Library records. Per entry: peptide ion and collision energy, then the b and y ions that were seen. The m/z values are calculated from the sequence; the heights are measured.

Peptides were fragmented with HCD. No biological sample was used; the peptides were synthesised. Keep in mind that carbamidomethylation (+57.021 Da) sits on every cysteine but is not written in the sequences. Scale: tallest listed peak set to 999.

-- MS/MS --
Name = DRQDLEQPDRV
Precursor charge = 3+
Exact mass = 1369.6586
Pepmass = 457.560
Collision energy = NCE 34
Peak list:
118.0863 20 "y1+" | 243.6372 200 "y4++" | 258.1141 70 "b4++" | 272.1353 60 "b2+" | 274.1874 200 "y2+" | 314.6561 10 "b5++" |
372.1878 20 "y6++" | 379.1774 20 "b6++" | 389.2143 110 "y3+" | 400.1939 110 "b3+" | 486.2671 999 "y4+" | 515.2208 899 "b4+" |
614.3256 180 "y5+" | 628.3049 400 "b5+" | 743.3682 50 "y6+" | 757.3475 290 "b6+" | 885.4061 30 "b7+"

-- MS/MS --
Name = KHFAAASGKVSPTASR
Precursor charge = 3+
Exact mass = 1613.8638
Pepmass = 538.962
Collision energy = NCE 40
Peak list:
175.1190 174 "y1+" | 262.1510 35 "y2+" | 266.1479 163 "y5++" | 309.6639 23 "y6++" | 333.1881 93 "y3+" | 413.2296 70 "b3+" |
423.2456 23 "y8++" | 434.2358 163 "y4+" | 449.7483 23 "b9++" | 451.7563 23 "y9++" | 484.2667 58 "b4+" | 495.2724 46 "y10++" |
530.7909 46 "y11++" | 531.2885 755 "y5+" | 555.3038 46 "b5+" | 566.3094 70 "y12++" | 601.8280 93 "y13++" | 618.3206 999 "y6+" |
626.3409 58 "b6+" | 675.3622 93 "y14++" | 713.3729 46 "b7+" | 717.3890 558 "y7+" | 743.8917 23 "y15++" | 770.3944 93 "b8+" |
845.4839 46 "y8+" | 898.4894 23 "b9+" | 902.5054 105 "y9+" | 989.5374 128 "y10+" | 1060.5746 58 "y11+" | 1131.6117 46 "y12+" |
1202.6488 46 "y13+" | 1349.7172 12 "y14+"

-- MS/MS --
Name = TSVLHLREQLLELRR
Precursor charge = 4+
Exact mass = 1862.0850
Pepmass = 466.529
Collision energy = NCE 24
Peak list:
175.1190 40 "y1+" | 189.0870 370 "b2+" | 222.6557 529 "y3++" | 288.1554 60 "b3+" | 401.2395 10 "b4+" | 404.2454 10 "b7++" |
404.9106 50 "y9+++" | 442.6053 140 "y10+++" | 488.2916 360 "y11+++" | 525.9863 589 "y12+++" | 528.8116 10 "y8++" | 559.0090 999 "y13+++" |
588.0197 509 "y14+++" | 589.3380 10 "b10++" | 710.4014 60 "b12++"

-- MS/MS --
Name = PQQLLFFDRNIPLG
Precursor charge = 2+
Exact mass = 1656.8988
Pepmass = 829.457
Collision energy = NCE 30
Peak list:
189.1234 70 "y2+" | 226.1186 859 "b2+" | 286.1761 999 "y3+" | 354.1772 789 "b3+" | 399.2602 30 "y4+" | 467.2613 430 "b4+" |
573.3087 30 "b9++" | 580.3453 140 "b5+" | 630.3302 420 "b10++" | 669.4042 190 "y6+" | 686.8723 140 "b11++" | 727.4138 70 "b6+" |
735.3986 90 "b12++" | 784.4312 130 "y7+" | 791.9407 20 "b13++" | 931.4996 350 "y8+" | 1078.5680 639 "y9+" | 1145.6102 20 "b9+" |
1191.6521 470 "y10+" | 1259.6531 130 "b10+" | 1304.7361 290 "y11+" | 1372.7372 380 "b11+" | 1432.7947 300 "y12+"

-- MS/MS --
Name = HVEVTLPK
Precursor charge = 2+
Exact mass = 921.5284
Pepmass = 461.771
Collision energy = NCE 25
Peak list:
147.1128 70 "y1+" | 237.1346 480 "b2+" | 244.1656 999 "y2+" | 357.2496 50 "y3+" | 366.1772 60 "b3+" | 458.2973 30 "y4+" |
465.2456 80 "b4+" | 557.3657 70 "y5+" | 566.2933 170 "b5+" | 679.3774 480 "b6+" | 686.4083 609 "y6+" | 785.4767 340 "y7+"

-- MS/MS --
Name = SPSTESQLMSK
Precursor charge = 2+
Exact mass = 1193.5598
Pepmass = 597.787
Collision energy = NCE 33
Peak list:
147.1128 210 "y1+" | 185.0921 799 "b2+" | 234.1448 500 "y2+" | 272.1241 170 "b3+" | 365.1853 400 "y3+" | 373.1718 50 "b4+" |
478.2694 210 "y4+" | 502.2144 70 "b5+" | 505.7448 30 "y9++" | 554.2712 659 "y10++" | 606.3279 90 "y5+" | 693.3600 539 "y6+" |
717.3050 40 "b7+" | 822.4026 490 "y7+" | 830.3890 60 "b8+" | 923.4503 579 "y8+" | 961.4295 20 "b9+" | 1010.4823 999 "y9+" |
1107.5350 40 "y10+"

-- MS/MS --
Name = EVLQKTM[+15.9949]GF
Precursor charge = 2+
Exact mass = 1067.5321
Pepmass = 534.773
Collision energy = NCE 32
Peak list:
166.0863 440 "y1+" | 223.1077 260 "y2+" | 229.1183 579 "b2+" | 342.2024 30 "b3+" | 364.1758 20 "y6++" | 370.1431 130 "y3+" |
420.7178 210 "y7++" | 471.1908 260 "y4+" | 599.2858 999 "y5+" | 699.4036 30 "b6+" | 727.3444 699 "y6+" | 840.4284 829 "y7+" |
903.4604 20 "b8+" | 939.4968 20 "y8+"

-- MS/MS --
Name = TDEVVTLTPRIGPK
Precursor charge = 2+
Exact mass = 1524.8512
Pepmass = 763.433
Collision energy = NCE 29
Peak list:
217.0819 210 "b2+" | 244.1656 30 "y2+" | 301.1870 50 "y3+" | 346.1245 719 "b3+" | 445.1929 679 "b4+" | 491.8058 50 "y9++" |
541.3400 140 "y10++" | 544.2613 170 "b5+" | 590.8743 120 "y11++" | 645.3090 90 "b6+" | 655.3956 180 "y12++" | 667.4250 490 "y6+" |
712.9090 30 "y13++" | 758.3931 30 "b7+" | 768.4727 559 "y7+" | 859.4407 30 "b8+" | 881.5567 350 "y8+" | 982.6044 999 "y9+" |
1081.6729 579 "y10+" | 1180.7412 70 "y11+" | 1225.6787 20 "b11+" | 1282.7002 10 "b12+" | 1309.7838 10 "y12+"

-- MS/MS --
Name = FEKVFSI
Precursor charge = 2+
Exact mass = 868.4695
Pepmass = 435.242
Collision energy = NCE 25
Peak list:
132.1019 435 "y1+" | 219.1339 500 "y2+" | 277.1183 403 "b2+" | 369.6947 145 "b6++" | 504.2816 290 "b4+" | 593.3657 999 "y5+" |
651.3501 177 "b5+" | 722.4083 644 "y6+" | 738.3821 628 "b6+"

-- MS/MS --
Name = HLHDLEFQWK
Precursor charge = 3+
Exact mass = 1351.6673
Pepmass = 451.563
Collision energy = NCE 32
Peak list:
147.1128 210 "y1+" | 194.6082 390 "b3++" | 251.1503 430 "b2+" | 252.1217 999 "b4++" | 304.6632 20 "y4++" | 308.6637 200 "b5++" |
333.1921 599 "y2+" | 373.1850 250 "b6++" | 388.2092 170 "b3+" | 446.7192 90 "b7++" | 461.2507 100 "y3+" | 503.2361 869 "b4+" |
510.7485 20 "b8++" | 551.7695 30 "y8++" | 608.3191 390 "y4+" | 616.3202 160 "b5+" | 737.3617 310 "y5+" | 745.3628 220 "b6+" |
850.4457 60 "y6+" | 892.4312 80 "b7+" | 965.4727 30 "y7+" | 1020.4897 30 "b8+"

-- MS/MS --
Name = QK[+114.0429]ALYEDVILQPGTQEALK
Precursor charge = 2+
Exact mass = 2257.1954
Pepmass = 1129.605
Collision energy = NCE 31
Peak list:
147.1128 20 "y1+" | 260.1969 30 "y2+" | 331.2340 40 "y3+" | 371.2037 70 "b2+" | 442.2408 110 "b3+" | 460.2766 40 "y4+" |
555.3250 40 "b4+" | 588.3351 40 "y5+" | 689.3828 30 "y6+" | 718.3882 30 "b5+" | 746.4043 30 "y7+" | 843.4570 999 "y8+" |
847.4308 30 "b6+" | 962.4578 20 "b7+" | 971.5156 120 "y9+" | 1061.5262 40 "b8+" | 1084.5997 210 "y10+" | 1174.6102 40 "b9+" |
1197.6837 140 "y11+" | 1287.6943 40 "b10+" | 1296.7522 50 "y12+" | 1411.7792 60 "y13+" | 1415.7529 30 "b11+" | 1540.8217 70 "y14+" |
1703.8850 50 "y15+" | 1816.9691 20 "y16+" | 1888.0062 30 "y17+"